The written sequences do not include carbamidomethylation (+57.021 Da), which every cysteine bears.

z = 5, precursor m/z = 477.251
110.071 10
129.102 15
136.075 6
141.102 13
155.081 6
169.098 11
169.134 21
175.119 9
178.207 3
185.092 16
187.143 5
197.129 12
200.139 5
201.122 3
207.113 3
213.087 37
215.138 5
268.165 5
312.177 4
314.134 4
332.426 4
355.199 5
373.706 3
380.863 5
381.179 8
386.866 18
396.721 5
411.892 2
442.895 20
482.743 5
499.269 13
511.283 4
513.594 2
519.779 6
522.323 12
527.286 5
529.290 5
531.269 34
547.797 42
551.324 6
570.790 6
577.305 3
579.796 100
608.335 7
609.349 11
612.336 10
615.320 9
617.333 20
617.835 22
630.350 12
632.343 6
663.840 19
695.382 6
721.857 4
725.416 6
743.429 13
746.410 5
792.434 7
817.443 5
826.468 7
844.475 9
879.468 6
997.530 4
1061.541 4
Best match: AKSELTLTPDPAPPM(ox)AHSPLHR
Conf.: 99%
Explained intensity: 76%
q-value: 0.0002
Observed mass: 2381.219 Da
Order not shown by the fragments: A1-K2, S3-L5, P9-D10, P19-L20
Fragment assignments:
175.119: y1
312.177: y2
522.323: y4
609.349: y5
746.410: y6
373.706: y6^2
817.443: y7
482.743: y8^2
1061.541: y9
531.269: y9^2
579.796: y10^2
386.866: y10^3
615.320: y11^2
663.840: y12^2
442.895: y12^3
513.594: y14^3
200.139: b2
529.290: b5
630.350: b6
743.429: b7
844.475: b8
577.305: b11^2
997.530: y9-CH4SO
499.269: y9-CH4SO^2
547.797: y10-CH4SO^2
570.790: y10-H2O^2
511.283: b5-H2O
612.336: b6-H2O
725.416: b7-H2O
826.468: b8-H2O
519.779: b10-H2O^2
141.102: internal PA-CO
169.098: internal PA
185.092: internal SP
187.143: internal LT-CO
197.129: internal LT-H2O
213.087: internal PD
215.138: internal LT
314.134: internal TPD
381.179: internal PDPA
110.071: immonium H

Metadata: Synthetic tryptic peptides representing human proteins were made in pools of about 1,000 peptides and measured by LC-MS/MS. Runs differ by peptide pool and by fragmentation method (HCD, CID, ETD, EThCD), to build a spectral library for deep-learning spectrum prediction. Experimental condition: run type: standard; material: synthetic tryptic peptide pool. Acquired on Orbitrap Fusion ETD with HCD. These are synthetic peptides, not a digest.